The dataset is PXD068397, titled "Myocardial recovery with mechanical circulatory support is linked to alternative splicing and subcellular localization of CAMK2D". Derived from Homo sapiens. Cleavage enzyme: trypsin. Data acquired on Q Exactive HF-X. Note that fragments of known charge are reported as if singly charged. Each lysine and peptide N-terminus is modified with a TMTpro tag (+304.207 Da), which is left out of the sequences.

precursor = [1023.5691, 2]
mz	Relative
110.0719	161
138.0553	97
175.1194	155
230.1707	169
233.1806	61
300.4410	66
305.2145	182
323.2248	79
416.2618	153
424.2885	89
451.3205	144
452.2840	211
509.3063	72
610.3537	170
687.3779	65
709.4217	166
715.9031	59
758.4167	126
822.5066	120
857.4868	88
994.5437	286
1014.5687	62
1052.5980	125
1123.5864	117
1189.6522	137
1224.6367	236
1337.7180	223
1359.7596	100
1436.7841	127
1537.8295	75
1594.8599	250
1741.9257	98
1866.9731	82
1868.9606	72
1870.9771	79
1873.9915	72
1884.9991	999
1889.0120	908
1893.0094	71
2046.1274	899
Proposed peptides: {"FGTVLTEHVAAAELGAR": "99%"}
PTMs: only the fixed ones
Elemental formula: C85[13C]7H149N23[15N]2O27
Calculated monoisotopic mass: 2045.1230 Da
Precursor mass error: +0.3 ppm
Intensity explained: 60%
Bonds covered: 13 of 16
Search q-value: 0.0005
Organism: Homo sapiens
Order not fixed by the main ion series: A12-E13, L14-A16
Assigned peaks: 175.12 is y1, 416.26 is y4, 687.38 is y7, 758.42 is y8, 857.49 is y9, 994.54 is y10, 1123.59 is y11, 1224.64 is y12, 1337.72 is y13, 1436.78 is y14, 1537.83 is y15, 1594.86 is y16, 452.28 is b1, 509.31 is b2, 610.35 is b3, 709.42 is b4, 822.51 is b5, 1052.60 is b7, 1189.65 is b8, 1359.76 is b10, 715.90 is b11^2+, 424.29 is a1, 1014.57 is precursor-H2O^2+, 2046.13 is precursor, 110.07 is immonium H, 305.21 is whole tag